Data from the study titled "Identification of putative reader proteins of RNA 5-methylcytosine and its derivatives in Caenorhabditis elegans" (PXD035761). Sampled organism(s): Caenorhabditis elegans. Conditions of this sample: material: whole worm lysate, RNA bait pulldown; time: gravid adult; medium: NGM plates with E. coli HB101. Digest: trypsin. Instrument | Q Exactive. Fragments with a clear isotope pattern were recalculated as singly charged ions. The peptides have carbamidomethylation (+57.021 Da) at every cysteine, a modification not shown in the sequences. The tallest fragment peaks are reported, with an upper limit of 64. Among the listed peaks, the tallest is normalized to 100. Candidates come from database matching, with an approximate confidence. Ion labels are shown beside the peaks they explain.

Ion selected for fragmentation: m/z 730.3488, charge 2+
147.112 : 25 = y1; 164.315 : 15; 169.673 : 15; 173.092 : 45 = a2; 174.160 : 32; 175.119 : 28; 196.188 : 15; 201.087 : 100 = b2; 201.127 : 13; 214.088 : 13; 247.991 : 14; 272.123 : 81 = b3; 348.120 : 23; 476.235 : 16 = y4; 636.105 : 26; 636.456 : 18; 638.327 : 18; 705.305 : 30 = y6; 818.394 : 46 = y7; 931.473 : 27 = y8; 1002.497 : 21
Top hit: AEAADALINDVDDK
Probability correct: 0.99
Could also be: none
Modifications: none; Calculated monoisotopic mass: 1458.6838 Da; Precursor error: -0.5 ppm; Intensity explained: 60%; Cleavages seen: 7 of 13; Protein: Cytochrome c domain-containing protein (cyc-1, Q18853); Location: 100-113; Organism: Caenorhabditis elegans; Neutral mass: 1458.683 Da; Residues whose order the peaks leave open: A1-E2, A4-A6, N9-D10, V11-D13